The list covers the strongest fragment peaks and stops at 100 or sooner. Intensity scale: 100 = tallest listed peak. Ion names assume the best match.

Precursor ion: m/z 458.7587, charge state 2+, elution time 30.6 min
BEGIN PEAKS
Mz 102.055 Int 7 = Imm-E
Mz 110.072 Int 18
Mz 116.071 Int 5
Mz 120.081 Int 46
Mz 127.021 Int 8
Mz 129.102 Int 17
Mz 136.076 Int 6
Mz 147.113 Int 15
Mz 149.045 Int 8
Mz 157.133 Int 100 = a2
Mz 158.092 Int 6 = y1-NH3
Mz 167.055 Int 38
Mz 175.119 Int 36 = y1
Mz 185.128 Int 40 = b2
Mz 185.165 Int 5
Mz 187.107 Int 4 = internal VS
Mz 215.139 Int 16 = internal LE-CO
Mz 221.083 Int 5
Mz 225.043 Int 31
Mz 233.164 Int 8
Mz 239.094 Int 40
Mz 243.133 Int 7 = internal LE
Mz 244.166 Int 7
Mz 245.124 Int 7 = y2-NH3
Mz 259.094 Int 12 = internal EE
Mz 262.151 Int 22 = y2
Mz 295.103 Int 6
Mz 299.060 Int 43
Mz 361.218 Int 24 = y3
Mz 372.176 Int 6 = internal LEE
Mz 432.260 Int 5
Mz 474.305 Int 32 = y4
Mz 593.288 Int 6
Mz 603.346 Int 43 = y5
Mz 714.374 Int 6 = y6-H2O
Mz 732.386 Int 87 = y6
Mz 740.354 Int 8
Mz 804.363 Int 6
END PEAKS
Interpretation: ALEELVSR
Match confidence: confident
Could also be: -
Modifications: none
Chemical formula: C39H69N11O14
Error: +0.3 ppm
Bonds covered: 6 of 7
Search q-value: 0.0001
Protein: TBC1 domain family member 22B (TBC1D22B, Q9NU19)
Residues: 379-386
Taxon: Homo sapiens

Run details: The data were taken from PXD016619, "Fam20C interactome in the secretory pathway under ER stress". Taxon: Homo sapiens. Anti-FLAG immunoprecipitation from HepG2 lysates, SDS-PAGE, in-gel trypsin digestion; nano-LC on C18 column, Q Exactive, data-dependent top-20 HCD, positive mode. The sample: strain: HepG2; material: cells; genotype: FLAG-tagged Fam20C overexpression; extract: anti-FLAG immunoprecipitation, in-gel digest. The peptides result from digestion with trypsin. Precursors were fragmented using HCD; instrument: Q Exactive.